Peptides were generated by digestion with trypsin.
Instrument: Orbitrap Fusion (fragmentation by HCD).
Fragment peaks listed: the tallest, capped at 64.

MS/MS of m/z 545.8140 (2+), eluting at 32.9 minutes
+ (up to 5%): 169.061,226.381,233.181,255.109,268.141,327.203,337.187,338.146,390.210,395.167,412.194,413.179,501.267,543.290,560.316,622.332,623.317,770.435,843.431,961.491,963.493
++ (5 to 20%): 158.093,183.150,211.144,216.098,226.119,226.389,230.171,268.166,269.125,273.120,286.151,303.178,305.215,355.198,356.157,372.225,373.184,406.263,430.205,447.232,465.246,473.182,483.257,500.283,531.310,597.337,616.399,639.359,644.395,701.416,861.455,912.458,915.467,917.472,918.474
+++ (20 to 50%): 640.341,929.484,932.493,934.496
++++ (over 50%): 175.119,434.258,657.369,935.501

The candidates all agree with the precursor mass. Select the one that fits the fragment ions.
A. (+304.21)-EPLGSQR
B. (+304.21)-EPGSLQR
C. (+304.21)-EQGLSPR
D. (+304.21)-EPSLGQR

A

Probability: 99%
Peak annotations: y_1-17 158.093 | y_1 175.119 | PL-28 internal 183.150 | PL internal 211.144 | SQ internal 216.098 | GSQ-18 internal 255.109 | PLG internal 268.166 | GSQ internal 273.120 | y_2-17 286.151 | y_2 303.178 | cleaved tag 305.215 | PLGS internal 355.198 | y_3-17 373.184 | y_3 390.210 | a_1 406.263 | y_4-17 430.205 | b_1 434.258 | y_4 447.232 | PLGSQ internal 483.257 | b_2 531.310 | y_5-17 543.290 | y_5 560.316 | a_3 616.399 | y_6-18 639.359 | y_6-17 640.341 | b_3 644.395 | y_6 657.369 | b_4 701.416 | b_5-18 770.435